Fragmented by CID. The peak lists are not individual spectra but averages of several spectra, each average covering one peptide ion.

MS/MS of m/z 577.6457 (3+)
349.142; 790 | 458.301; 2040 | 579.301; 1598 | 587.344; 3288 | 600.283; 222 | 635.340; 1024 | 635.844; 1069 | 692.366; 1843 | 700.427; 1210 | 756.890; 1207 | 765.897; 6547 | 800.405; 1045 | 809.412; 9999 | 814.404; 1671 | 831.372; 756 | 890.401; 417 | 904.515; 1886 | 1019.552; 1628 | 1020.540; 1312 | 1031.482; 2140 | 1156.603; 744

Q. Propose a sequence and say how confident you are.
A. LSFNIHDGFLEAIVR (99%)

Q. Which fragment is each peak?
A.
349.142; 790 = SFN internal | 458.301; 2040 = y4 | 579.301; 1598 = ? | 587.344; 3288 = y5 | 600.283; 222 = ? | 635.340; 1024 = y11++ | 635.844; 1069 = y11++ iso1 | 692.366; 1843 = y12++ | 700.427; 1210 = y6 | 756.890; 1207 = y13-H2O++ | 765.897; 6547 = y13++ | 800.405; 1045 = y14-H2O++ | 809.412; 9999 = y14++ | 814.404; 1671 = ? | 831.372; 756 = ? | 890.401; 417 = ? | 904.515; 1886 = y8 | 1019.552; 1628 = ? | 1020.540; 1312 = ? | 1031.482; 2140 = b9 | 1156.603; 744 = y10

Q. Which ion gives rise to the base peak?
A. m/z 809.412: y14++, the last 14 residues (SFNIHDGFLEAIVR), charge 2+.